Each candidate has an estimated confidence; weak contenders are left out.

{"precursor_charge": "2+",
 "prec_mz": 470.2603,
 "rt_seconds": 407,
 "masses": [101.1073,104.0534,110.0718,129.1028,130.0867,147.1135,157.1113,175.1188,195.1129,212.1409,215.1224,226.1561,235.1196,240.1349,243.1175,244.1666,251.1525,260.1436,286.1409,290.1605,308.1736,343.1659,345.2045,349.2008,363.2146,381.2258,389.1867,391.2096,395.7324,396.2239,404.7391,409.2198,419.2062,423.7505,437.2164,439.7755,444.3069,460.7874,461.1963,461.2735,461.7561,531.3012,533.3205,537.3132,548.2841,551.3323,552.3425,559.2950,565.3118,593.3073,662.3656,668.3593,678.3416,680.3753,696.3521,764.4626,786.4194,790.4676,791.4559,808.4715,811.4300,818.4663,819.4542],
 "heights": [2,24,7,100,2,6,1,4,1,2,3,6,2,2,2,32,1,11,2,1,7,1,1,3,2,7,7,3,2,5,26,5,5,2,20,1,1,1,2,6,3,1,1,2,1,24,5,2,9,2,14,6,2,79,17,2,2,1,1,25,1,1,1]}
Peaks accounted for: y1 147.1135; y2 244.1666; y3 381.2258; y5 551.3323; y6 680.3753; y7 808.4715; y7^2 404.7391; b2 260.1436; b3 389.1867; b5 559.2950; b6 696.3521; y1-H2O 129.1028; y1-NH3 130.0867; y2-H2O 226.1561; y3-H2O 363.2146; y6-H2O 662.3656; y7-H2O 790.4676; y7-H2O^2 395.7324; y7-NH3^2 396.2239; b2-NH3 243.1175; b6-H2O 678.3416; a5 531.3012; a6 668.3593; HP internal 235.1196; IH internal 251.1525; GIH internal 308.1736; EGIH internal 437.2164; immonium K 101.1073; immonium M 104.0534; immonium H 110.0718
Possible peptides: {"MKEGIHPK": "99%"}
Chemical formula: C41H70N12O11S
Explained intensity: 85%
Bonds covered: 6 of 7
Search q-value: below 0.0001
Residues the ladder does not order: G4-I5

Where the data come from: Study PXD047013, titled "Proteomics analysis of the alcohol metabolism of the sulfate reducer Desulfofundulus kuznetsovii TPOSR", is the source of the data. Species: Desulfofundulus sp. TPOSR. Sample conditions: strain: TPOSR (DSM 110707); genome: GCF_011393055.1; material: cells; treatment: lactate (20 mM) as electron donor; time: mid-exponential phase. The digestion used trypsin. Instrument: Orbitrap Exploris 480 (fragmentation by HCD).